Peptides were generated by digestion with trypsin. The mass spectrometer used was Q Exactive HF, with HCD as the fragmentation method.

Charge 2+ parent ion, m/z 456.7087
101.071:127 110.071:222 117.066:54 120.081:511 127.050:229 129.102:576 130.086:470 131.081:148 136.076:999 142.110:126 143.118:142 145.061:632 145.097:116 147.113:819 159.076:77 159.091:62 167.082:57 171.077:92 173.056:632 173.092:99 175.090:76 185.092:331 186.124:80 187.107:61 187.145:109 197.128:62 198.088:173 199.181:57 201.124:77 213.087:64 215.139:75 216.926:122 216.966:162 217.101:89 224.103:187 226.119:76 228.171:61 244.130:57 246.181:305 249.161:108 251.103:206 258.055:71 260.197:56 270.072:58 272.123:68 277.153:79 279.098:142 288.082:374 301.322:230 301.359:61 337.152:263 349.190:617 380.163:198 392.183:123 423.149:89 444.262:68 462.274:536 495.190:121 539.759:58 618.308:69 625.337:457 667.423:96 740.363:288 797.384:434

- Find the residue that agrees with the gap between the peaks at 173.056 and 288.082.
  For a gap of 115.026, the match is aspartate (D), with residue mass 115.027.

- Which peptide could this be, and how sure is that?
  1. N(deam)GDYLCVK | confident

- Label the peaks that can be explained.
  y1-H2O	129.10
y1-NH3	130.09
imm. Y	136.08
a2	145.06
y1	147.11
b2	173.06
int(LC)	217.10
y2-H2O	228.17
y2	246.18
int(YL-CO)	249.16
int(DY-CO)	251.10
b3-H2O	270.07
int(YL)	277.15
int(DY)	279.10
b3	288.08
y3	349.19
int(YLC)	380.16
int(DYL)	392.18
y4-H2O	444.26
y4	462.27
int(DYLC)	495.19
y5	625.34
y6	740.36
y7	797.38

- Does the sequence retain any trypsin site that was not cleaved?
  No missed cleavages.

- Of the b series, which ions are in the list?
  b2 and b3.